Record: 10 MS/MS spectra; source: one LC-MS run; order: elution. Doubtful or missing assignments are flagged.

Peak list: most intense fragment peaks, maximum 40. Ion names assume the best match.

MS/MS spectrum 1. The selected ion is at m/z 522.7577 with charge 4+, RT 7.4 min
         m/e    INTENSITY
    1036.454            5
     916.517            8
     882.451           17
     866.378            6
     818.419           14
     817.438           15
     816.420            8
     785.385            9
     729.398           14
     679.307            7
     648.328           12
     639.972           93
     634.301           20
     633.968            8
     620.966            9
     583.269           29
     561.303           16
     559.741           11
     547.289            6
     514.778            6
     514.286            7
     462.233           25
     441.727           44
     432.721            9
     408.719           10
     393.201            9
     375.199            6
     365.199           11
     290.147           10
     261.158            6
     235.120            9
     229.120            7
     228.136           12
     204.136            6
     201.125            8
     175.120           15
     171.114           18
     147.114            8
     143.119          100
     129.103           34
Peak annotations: none
Ranking: unknown

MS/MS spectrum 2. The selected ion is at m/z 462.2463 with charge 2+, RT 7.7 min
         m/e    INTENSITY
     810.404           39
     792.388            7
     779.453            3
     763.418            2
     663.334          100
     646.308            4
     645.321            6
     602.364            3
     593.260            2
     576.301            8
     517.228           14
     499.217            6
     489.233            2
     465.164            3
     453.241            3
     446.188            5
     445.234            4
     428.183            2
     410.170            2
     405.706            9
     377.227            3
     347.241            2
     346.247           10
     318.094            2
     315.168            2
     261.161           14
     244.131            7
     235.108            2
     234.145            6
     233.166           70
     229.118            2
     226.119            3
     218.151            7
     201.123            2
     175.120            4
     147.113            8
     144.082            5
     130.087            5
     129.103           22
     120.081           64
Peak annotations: y1 at 147.113 | y2 at 218.151 | y3 at 346.247 | y5 at 576.301 | y6 at 663.334 | y7 at 810.404 | y7(2+) at 405.706 | b2 at 261.161 | y1-H2O at 129.103 | y1-NH3 at 130.087 | y2-NH3 at 201.123 | y6-H2O at 645.321 | y6-NH3 at 646.308 | y7-H2O at 792.388 | a2 at 233.166 | p-H2O(2+) at 453.241 | internal FS at 235.108 | internal DK at 244.131 | internal DKA at 315.168 | internal SDD at 318.094 | internal SDDK at 446.188 | internal FSDD at 465.164 | imm(F) at 120.081
Ranking: {"LFSDDKAK": "95%"}
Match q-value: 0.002 | Source protein: Citramalate synthase (C3Y92_08155, A0A4P6HJ41)

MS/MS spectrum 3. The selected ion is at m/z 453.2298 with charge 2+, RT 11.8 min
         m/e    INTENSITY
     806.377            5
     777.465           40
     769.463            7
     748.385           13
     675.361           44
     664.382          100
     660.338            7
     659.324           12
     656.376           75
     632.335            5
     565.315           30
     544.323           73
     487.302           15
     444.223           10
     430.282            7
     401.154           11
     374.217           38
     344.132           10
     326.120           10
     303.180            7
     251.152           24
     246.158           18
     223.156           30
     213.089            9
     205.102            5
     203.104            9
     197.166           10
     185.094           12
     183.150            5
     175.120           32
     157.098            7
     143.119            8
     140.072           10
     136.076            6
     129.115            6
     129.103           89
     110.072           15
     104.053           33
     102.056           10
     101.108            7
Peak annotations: y1 at 175.120 | y2 at 303.180 | y3 at 374.217 | y4 at 487.302 | y5 at 544.323 | y6 at 675.361 | b2-H2O at 213.089 | b3-H2O at 344.132 | b4-H2O at 401.154 | a1 at 102.056 | a2 at 203.104 | p-H2O(2+) at 444.223 | imm(M) at 104.053 | imm(R) at 129.115
Ranking: {"ETMGLAQR": "90%"}
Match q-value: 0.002 | Source protein: DNA topoisomerase 1 (topA, A0A4P6HG77)

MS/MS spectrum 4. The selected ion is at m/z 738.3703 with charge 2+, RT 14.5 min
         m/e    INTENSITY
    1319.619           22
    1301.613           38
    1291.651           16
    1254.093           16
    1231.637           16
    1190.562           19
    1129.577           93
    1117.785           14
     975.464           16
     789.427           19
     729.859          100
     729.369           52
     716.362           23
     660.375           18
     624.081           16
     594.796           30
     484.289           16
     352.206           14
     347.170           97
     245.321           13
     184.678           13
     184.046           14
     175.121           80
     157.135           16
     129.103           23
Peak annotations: y1 at 175.121 | y3 at 347.170 | y13 at 1319.619 | b4 at 484.289 | b7 at 789.427 | b11 at 1129.577 | b13 at 1301.613 | p-H2O(2+) at 729.369 | p-NH3(2+) at 729.859
Ranking: {"RVVEFTGPGADGDR": "90%"}
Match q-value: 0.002 | Source protein: Translation initiation factor IF-2 (infB, A0A4P6HNW6)

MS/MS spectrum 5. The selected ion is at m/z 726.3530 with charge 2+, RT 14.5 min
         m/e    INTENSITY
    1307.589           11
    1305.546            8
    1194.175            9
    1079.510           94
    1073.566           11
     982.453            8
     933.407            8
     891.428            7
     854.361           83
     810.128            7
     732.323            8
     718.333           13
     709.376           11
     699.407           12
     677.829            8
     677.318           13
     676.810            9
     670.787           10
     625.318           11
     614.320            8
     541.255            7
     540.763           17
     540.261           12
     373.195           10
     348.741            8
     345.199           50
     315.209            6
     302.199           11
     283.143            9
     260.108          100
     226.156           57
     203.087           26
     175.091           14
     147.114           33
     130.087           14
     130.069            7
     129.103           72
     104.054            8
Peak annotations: none
Ranking: no peptide assigned

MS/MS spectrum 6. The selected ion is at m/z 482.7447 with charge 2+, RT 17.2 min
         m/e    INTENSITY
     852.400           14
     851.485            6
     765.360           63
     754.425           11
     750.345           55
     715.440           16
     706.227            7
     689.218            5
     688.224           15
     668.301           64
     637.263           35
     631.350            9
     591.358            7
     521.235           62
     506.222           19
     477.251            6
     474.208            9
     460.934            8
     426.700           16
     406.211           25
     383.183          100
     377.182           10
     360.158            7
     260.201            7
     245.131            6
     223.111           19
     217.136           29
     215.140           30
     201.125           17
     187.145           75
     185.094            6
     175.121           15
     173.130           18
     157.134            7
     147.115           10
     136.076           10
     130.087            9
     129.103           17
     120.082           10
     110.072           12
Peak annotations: y1 at 175.121 | y3 at 377.182 | y4 at 506.222 | y5 at 637.263 | y6 at 750.345 | b2 at 215.140 | y3-NH3 at 360.158 | a2 at 187.145
Ranking: {"TLLMESDR": "90%"}
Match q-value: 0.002 | Source protein: Uncharacterized protein (C3Y92_03280, A0A4P6HIG1)

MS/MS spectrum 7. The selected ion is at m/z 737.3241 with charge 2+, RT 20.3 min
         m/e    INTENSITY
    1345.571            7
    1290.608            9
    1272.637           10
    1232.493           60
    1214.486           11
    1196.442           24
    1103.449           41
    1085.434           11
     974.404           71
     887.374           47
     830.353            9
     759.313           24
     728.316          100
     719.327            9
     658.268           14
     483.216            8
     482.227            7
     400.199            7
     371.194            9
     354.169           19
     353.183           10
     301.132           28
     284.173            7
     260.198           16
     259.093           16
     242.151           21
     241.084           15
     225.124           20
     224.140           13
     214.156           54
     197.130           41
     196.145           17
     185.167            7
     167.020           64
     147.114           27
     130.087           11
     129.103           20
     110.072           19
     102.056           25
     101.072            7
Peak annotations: none
Ranking: unidentified

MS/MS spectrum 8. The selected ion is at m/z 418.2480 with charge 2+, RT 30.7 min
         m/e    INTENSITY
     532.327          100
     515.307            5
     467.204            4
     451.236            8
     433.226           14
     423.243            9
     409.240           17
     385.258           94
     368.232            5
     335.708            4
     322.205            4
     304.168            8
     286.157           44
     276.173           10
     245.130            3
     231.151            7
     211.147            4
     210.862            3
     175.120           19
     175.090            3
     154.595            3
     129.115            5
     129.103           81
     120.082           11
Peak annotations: none
Ranking: not identified

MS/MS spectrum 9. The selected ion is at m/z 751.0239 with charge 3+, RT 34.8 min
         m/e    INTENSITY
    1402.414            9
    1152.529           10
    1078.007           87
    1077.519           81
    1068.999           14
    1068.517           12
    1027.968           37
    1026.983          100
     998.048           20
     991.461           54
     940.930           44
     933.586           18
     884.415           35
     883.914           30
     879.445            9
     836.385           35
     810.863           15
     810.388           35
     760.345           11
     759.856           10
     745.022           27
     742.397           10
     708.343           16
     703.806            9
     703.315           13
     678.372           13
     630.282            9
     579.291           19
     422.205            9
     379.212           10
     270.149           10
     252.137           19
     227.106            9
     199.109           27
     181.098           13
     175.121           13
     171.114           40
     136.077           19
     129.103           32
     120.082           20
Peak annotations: none
Ranking: no peptide assigned

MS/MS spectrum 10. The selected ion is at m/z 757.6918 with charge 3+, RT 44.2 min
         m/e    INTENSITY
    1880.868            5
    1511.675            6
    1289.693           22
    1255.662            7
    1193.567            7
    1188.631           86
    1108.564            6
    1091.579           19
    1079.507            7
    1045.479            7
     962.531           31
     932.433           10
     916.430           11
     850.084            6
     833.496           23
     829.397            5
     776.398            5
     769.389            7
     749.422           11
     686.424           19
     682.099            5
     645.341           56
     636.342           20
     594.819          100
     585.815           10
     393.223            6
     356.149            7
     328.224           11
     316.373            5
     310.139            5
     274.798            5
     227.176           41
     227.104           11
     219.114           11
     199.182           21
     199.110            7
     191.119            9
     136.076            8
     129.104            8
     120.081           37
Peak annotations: y3 at 393.223 | y6 at 829.397 | y7 at 916.430 | y8 at 1045.479 | b8 at 932.433 | b9 at 1079.507 | b13-H2O at 1511.675 | imm(F) at 120.081 | imm(Y) at 136.076
Ranking: {"RETDTLDTFFESSWYFAR": "85%"}
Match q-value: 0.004 | Source protein: Leucine--tRNA ligase (leuS, A0A4P6HP58)
Probable co-eluting peptide: LLTPEEFGDIILR (2+), giving b2 at 227.176 | b3 at 328.224 | y6 at 686.424 | y8 at 962.531 | y9 at 1091.579 | y10 at 1188.631

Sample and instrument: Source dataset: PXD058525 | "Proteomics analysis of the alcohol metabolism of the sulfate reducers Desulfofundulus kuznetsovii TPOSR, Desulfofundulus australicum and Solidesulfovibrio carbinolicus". Protease: trypsin. Measured on Orbitrap Exploris 480 (HCD).